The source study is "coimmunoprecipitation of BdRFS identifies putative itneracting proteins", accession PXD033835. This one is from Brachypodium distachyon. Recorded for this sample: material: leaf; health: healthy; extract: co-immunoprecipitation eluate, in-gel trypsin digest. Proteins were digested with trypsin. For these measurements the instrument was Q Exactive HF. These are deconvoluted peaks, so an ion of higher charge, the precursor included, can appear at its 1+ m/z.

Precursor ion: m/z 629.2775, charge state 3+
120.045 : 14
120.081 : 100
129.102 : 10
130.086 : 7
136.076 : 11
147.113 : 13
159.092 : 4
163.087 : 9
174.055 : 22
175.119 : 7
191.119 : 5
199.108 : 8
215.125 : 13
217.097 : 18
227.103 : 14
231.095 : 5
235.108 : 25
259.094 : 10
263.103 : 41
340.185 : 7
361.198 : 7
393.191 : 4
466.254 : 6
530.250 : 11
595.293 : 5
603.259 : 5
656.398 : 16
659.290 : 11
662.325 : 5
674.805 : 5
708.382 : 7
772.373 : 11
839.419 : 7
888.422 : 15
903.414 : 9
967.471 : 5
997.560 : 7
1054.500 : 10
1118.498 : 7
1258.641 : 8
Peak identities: {"175.119": "y1", "393.191": "y3", "530.250": "y4", "659.290": "y5", "772.373": "y6", "903.414": "y7", "1118.498": "y9", "674.805": "y11²⁺", "263.103": "b2", "466.254": "y4-CH4SO", "595.293": "y5-CH4SO", "708.382": "y6-CH4SO", "839.419": "y7-CH4SO", "967.471": "y8-CH4SO", "235.108": "a2", "120.081": "imm F"}
Candidate peptides:
1. FDAGFTESQMLEHM(+15.99)AR | 99%
Monoisotopic mass: 1884.8135 Da | Precursor error: -1.5 ppm | From protein: Glycine cleavage system P protein (LOC100845191, I1HQW3) | Taxon: Brachypodium distachyon